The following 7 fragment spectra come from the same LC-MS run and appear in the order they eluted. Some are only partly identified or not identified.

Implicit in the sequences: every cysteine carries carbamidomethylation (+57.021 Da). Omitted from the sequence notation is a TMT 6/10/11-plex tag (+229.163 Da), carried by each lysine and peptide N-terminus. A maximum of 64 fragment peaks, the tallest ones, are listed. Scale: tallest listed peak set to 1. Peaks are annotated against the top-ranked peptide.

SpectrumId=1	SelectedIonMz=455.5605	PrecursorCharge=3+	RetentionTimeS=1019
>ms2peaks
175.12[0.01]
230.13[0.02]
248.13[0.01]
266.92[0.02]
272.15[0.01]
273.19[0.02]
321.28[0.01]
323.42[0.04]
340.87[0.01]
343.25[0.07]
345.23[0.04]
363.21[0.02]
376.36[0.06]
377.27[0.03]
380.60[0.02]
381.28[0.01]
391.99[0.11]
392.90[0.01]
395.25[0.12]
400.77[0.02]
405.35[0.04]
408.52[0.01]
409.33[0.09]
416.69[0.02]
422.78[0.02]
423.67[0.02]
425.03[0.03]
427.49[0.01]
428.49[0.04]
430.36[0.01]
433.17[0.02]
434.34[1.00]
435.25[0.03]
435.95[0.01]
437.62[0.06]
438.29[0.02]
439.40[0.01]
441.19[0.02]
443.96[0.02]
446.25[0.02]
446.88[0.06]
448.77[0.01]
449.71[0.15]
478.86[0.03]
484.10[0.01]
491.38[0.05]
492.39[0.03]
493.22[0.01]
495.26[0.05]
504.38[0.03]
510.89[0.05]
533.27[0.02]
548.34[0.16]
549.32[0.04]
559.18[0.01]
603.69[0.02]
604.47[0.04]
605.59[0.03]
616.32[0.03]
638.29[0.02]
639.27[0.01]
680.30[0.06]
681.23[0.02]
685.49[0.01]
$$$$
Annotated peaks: 376.36 [y1+ +K] | 491.38 [y2+ +D] | 548.34 [y3+ +G] | 343.25 [y4++ +H] | 510.89 [y7++ +GMM(+15.99)] | 345.23 [b1+ +N(+0.98)] | 680.30 [b4+ +GMM(+15.99)] | 409.33 [b5++ +H] | 495.26 [b7++ +GD] | 449.71 [parent-H2O+++] | 549.32 [y3+ 13C] | 681.23 [b4+ 13C]
Interpretation: N(+0.98)GMM(+15.99)HGDK [likely]; N(+0.98)GM(+15.99)MHGDK [unlikely]

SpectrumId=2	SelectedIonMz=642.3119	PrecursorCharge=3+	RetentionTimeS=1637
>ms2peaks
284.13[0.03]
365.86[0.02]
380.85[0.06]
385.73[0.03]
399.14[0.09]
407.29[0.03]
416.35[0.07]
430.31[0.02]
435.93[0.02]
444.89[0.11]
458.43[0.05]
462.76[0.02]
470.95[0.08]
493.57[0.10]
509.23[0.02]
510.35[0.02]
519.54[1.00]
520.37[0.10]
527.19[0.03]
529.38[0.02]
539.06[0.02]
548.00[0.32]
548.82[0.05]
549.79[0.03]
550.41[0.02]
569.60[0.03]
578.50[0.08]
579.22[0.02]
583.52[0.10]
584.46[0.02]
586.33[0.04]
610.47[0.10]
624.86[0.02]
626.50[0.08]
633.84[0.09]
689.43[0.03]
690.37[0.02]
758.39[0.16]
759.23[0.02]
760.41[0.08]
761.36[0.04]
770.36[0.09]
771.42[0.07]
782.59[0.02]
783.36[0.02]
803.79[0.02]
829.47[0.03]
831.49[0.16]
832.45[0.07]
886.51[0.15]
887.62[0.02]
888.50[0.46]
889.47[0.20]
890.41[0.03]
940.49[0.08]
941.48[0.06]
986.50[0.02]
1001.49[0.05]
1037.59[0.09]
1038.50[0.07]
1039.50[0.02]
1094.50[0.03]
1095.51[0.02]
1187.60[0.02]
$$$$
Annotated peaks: 586.33 [y6+] | 770.36 [y8+ +PS] | 385.73 [y8++] | 940.49 [y10+ +P(+15.99)G] | 470.95 [y10++] | 1037.59 [y11+ +P] | 519.54 [y11++] | 1094.50 [y12+ +G] | 548.00 [y12++] | 583.52 [y13++ +A] | 689.43 [b5+] | 760.41 [b6+ +A] | 831.49 [b7+ +A] | 888.50 [b8+ +G] | 444.89 [b8++] | 493.57 [b9++ +P] | 578.50 [b11++ +P(+15.99)G] | 690.37 [b5+ 13C] | 761.36 [b6+ 13C] | 832.45 [b7+ 13C] | 889.47 [b8+ 13C] | 941.48 [y10+ 13C] | 1038.50 [y11+ 13C] | 1095.51 [y12+ 13C]
Interpretation: DGETGAAGPP(+15.99)GPSGPAGER [possible]

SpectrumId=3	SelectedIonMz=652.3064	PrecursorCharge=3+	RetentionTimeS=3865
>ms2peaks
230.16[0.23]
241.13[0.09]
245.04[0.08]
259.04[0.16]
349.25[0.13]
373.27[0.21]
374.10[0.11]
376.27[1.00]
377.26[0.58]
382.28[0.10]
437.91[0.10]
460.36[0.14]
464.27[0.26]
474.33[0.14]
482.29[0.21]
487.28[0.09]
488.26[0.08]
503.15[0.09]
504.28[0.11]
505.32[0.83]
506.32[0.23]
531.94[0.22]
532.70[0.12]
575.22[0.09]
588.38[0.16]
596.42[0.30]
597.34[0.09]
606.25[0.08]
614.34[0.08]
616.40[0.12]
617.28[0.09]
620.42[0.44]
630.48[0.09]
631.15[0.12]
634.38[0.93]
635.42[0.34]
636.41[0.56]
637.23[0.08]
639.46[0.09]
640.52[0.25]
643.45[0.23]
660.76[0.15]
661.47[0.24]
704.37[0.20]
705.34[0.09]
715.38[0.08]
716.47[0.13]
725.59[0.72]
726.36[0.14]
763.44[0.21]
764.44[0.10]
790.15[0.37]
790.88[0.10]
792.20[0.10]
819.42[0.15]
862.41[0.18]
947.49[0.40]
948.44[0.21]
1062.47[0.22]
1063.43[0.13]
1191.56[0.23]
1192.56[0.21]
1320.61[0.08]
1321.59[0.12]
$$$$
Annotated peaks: 376.27 [y1+ +K] | 505.32 [y2+ +E] | 634.38 [y3+ +E] | 763.44 [y4+ +E] | 382.28 [y4++] | 504.28 [y6++ +DE] | 460.36 [b2+ +MV] | 575.22 [b3+ +D] | 704.37 [b4+ +E] | 819.42 [b5+ +D] | 947.49 [b6+ +Q] | 474.33 [b6++] | 1062.47 [b7+ +D] | 531.94 [b7++] | 1191.56 [b8+ +E] | 596.42 [b8++] | 1320.61 [b9+ +E] | 660.76 [b9++] | 725.59 [b10++ +E] | 790.15 [b11++ +E] | 487.28 [y2-H2O+] | 616.40 [y3-H2O+] | 716.47 [b10-H2O++] | 506.32 [y2+ 13C] | 635.42 [y3+ 13C] | 705.34 [b4+ 13C] | 764.44 [y4+ 13C] | 948.44 [b6+ 13C] | 1063.43 [b7+ 13C] | 1192.56 [b8+ 13C]
Interpretation: MVDEDQDEEEEK with an M+1 precursor [confident]
PTMs: only the fixed ones; Bonds covered: 10 of 11

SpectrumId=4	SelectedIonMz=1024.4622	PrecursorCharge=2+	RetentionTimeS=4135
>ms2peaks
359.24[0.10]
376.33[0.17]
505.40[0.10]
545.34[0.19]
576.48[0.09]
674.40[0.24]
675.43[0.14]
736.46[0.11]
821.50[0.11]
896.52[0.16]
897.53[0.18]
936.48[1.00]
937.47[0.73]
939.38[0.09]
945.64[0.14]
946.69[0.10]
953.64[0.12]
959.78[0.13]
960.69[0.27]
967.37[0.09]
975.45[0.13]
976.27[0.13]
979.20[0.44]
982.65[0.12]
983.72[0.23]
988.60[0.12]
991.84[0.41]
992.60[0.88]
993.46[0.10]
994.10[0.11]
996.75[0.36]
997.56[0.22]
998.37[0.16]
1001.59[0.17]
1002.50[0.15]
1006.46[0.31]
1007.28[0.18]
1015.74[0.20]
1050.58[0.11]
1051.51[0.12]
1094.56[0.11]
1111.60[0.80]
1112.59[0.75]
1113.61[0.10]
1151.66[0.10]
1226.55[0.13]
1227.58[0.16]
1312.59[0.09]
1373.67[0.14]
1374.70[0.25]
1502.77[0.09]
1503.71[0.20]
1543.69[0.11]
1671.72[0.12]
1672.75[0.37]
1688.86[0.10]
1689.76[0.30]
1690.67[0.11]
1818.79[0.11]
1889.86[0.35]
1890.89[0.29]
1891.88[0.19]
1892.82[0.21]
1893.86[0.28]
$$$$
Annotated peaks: 376.33 [y1+ +K] | 505.40 [y2+ +E] | 576.48 [y3+ +A] | 736.46 [y4+ +C] | 896.52 [y5+ +C] | 997.56 [y6+ +T] | 1111.60 [y7+ +N] | 1226.55 [y8+ +D] | 1373.67 [y9+ +F] | 1502.77 [y10+ +E] | 1688.86 [y12+ +GE] | 359.24 [b1+ +E] | 545.34 [b3+ +GE] | 674.40 [b4+ +E] | 821.50 [b5+ +F] | 936.48 [b6+ +D] | 1050.58 [b7+ +N] | 1151.66 [b8+ +T] | 1671.72 [b12+] | 1094.56 [y7-NH3+] | 675.43 [b4+ 13C] | 937.47 [b6+ 13C] | 998.37 [y6+ 13C]
Interpretation: EGEEFDNTCCAEK with an M+1 precursor [confident]
PTMs: only the fixed ones; Bonds covered: 11 of 12

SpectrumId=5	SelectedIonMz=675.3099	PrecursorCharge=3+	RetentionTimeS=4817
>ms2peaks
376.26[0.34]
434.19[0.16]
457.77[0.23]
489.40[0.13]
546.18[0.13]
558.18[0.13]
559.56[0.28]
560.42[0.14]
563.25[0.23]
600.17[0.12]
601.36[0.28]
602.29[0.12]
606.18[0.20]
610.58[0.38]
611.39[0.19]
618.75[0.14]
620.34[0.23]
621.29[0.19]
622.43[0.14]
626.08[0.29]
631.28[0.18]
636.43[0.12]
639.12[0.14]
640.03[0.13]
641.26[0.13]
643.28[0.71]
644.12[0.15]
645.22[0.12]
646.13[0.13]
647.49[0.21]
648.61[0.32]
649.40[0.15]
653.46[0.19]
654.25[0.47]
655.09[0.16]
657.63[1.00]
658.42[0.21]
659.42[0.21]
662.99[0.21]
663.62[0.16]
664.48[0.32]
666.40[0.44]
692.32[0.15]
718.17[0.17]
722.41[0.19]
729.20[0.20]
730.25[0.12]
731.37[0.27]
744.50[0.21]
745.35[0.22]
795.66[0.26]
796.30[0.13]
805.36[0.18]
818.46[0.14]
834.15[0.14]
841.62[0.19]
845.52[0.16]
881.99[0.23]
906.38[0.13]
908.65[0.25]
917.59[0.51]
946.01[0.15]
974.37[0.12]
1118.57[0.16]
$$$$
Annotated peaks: 434.19 [y5+] | 563.25 [y6+ +E] | 692.32 [y7+ +E] | 805.36 [y8+ +L] | 906.38 [y9+ +T] | 744.50 [b5+] | 845.52 [b6+ +T] | 1118.57 [b9+ +SGE] | 610.58 [b10++ +T] | 731.37 [b12++ +LE] | 796.30 [b13++ +E] | 881.99 [b15++ +N(+0.98)G] | 917.59 [b16++ +A] | 946.01 [b17++ +G]
Interpretation: TVENATSGETLEEN(+0.98)GAGD [probable]
PTMs: deamidation on N14; Bonds covered: 10 of 17

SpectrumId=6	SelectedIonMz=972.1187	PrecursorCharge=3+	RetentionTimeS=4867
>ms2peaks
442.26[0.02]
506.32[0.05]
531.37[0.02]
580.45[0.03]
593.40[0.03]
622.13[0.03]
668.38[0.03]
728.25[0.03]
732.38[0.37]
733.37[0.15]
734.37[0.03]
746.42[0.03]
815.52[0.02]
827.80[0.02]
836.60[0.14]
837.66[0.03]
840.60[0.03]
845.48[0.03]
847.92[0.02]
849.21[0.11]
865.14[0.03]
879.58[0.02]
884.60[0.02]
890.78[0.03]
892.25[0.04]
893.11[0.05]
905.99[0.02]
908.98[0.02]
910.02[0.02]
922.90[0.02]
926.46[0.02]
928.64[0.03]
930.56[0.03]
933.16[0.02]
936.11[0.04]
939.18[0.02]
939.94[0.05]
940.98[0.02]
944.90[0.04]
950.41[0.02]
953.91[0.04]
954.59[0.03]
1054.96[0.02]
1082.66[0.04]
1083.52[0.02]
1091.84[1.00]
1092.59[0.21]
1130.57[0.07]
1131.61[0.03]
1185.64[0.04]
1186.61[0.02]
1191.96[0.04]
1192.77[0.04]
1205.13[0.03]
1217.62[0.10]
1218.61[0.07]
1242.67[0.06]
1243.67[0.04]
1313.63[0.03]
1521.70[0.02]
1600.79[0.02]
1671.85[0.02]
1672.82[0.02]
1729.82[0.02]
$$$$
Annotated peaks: 506.32 [y4+] | 732.38 [y6+ +PE] | 845.48 [y7+ +I] | 1185.64 [y10+ +PEN] | 593.40 [y10++] | 1242.67 [y11+ +G] | 1313.63 [y12+ +A] | 849.21 [y16++] | 531.37 [b3+ +DGE] | 746.42 [b5+ +QS] | 930.56 [b7+ +PS] | 1130.57 [b9+ +EA] | 1217.62 [b10+ +S] | 1600.79 [b14+] | 1671.85 [b15+ +A] | 836.60 [b15++] | 865.14 [b16++ +G] | 1091.84 [b20++] | 1082.66 [b20-H2O++] | 815.52 [a6+] | 733.37 [y6+ 13C] | 1131.61 [b9+ 13C] | 1186.61 [y10+ 13C] | 1218.61 [b10+ 13C] | 1243.67 [y11+ 13C] | 1672.82 [b15+ 13C]
Interpretation: DGEQSPSEASPSAQAGPENIPEPM(+15.99)SR with an M+1 precursor [possible]; DGEQSPSEASPSAQAGPENIPEP(+15.99)MSR with an M+1 precursor [unlikely]

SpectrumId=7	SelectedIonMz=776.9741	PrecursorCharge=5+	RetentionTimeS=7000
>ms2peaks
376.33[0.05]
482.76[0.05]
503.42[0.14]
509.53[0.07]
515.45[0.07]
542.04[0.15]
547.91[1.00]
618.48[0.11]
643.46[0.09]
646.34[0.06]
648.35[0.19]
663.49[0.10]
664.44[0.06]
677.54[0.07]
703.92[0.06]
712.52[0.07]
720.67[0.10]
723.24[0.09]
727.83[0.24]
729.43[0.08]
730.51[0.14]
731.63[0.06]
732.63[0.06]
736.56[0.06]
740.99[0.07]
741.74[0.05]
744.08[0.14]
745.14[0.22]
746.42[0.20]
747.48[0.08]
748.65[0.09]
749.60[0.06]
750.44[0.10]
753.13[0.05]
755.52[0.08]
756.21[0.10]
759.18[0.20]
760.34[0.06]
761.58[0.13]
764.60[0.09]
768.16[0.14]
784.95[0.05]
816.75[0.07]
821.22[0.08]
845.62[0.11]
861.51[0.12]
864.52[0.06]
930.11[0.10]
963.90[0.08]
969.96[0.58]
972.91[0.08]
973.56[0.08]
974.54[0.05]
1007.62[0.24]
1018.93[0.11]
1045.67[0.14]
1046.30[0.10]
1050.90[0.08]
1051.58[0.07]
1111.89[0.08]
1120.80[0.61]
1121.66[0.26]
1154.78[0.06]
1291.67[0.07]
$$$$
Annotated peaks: 503.42 [y4+] | 618.48 [y5+ +D] | 746.42 [y6+ +Q] | 861.51 [y7+ +D] | 1291.67 [y11+] | 1120.80 [y19++] | 930.11 [y23+++] | 1018.93 [y25+++ +HE] | 643.46 [b4+] | 730.51 [b5+ +S] | 969.96 [b23+++] | 729.43 [y6-NH3+] | 712.52 [b5-H2O+] | 972.91 [y24+++ or y17-H2O++] | 1045.67 [b16++ or b25+++] | 731.63 [b5+ 13C] | 747.48 [y6+ 13C]
Interpretation: DIANSPHELYRN(+0.98)NYATMRPDSTEIDQDTINR with an M+1 precursor [likely]; DIANSPHELYRNN(+0.98)YATMRPDSTEIDQDTINR with an M+1 precursor [unlikely]

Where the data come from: The sample was obtained from Mus musculus. The study tests whether alternative complement pathway factor B (Cfb) is needed for sub-RPE deposit formation in Efemp1 R345W knock-in mice, a model with features of age-related macular degeneration. Eye proteomes from aged mice of different genotypes were compared by TMT11 multiplexed quantitative proteomics. All runs are fractions of one pooled labelled sample. Protease used: trypsin. The instrument was Orbitrap Fusion Lumos, and the fragmentation method was CID. Low-resolution MS/MS; allow 0.5 m/z on fragment masses.